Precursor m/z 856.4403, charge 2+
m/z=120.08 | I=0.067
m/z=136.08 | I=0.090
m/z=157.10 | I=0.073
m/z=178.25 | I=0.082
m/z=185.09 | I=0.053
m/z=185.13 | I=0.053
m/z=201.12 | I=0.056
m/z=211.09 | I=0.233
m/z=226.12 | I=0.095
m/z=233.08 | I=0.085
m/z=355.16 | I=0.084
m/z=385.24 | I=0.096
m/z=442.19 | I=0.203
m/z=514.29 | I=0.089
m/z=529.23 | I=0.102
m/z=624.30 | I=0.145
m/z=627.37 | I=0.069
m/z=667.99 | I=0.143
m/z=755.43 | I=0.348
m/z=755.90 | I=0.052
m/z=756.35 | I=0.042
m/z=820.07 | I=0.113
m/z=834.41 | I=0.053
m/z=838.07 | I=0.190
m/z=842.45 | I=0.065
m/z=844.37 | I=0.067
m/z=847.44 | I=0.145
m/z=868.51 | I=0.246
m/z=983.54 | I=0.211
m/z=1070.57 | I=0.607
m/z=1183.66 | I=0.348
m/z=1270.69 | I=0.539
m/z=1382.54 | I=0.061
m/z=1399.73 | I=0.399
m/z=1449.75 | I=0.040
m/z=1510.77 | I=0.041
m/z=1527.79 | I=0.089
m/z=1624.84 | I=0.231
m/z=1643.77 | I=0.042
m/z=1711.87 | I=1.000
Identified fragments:
| m/z | ion |
|---|---|
| 185.13 | y1 +R[+10.0083] |
| 385.24 | y3 +SL |
| 514.29 | y4 +E |
| 627.37 | y5 +I |
| 755.43 | y7 +GA |
| 868.51 | y8 +L |
| 983.54 | y9 +D |
| 1070.57 | y10 +S |
| 1183.66 | y11 +L |
| 1270.69 | y12 +S |
| 1399.73 | y13 +E |
| 1527.79 | y14 +Q |
| 1624.84 | y15 +P |
| 185.09 | b2 +SP |
| 442.19 | b4 +QE |
| 529.23 | b5 +S |
| 844.37 | b8 +LSD |
| 1510.77 | y14-NH3 |
| 624.30 | b6-H2O |
| 157.10 | a2 |
| 847.44 | precursor-H2O++ |
| 1711.87 | precursor |
| 201.12 | SL internal |
| 226.12 | PQ internal |
| 355.16 | PQE internal |
Candidates:
1. SPQESLSDLGAIESLR[+10.0083] (confidence 0.99)
Elemental formula: C65[13C]6H120N16[15N]4O28
Theoretical neutral mass: 1710.8664 Da
Error: -0.2 ppm
Backbone bonds with an ion: 13 of 15
Order taken from the database: G10-A11, S14-L15

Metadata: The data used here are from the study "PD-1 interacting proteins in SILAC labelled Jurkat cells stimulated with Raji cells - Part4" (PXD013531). Sampled organism(s): Homo sapiens. Sample details: strain: Jurkat T cells with heavy-labelled Raji B cells; material: PD-1-OST affinity-purified complexes from cell lysate; extract: Strep-Tactin affinity purification. Cleaved with trypsin. The instrument in this experiment was Orbitrap Fusion Lumos. Peaks come from MaxQuant's processed lists, in which most multiply charged fragments are given as 1+.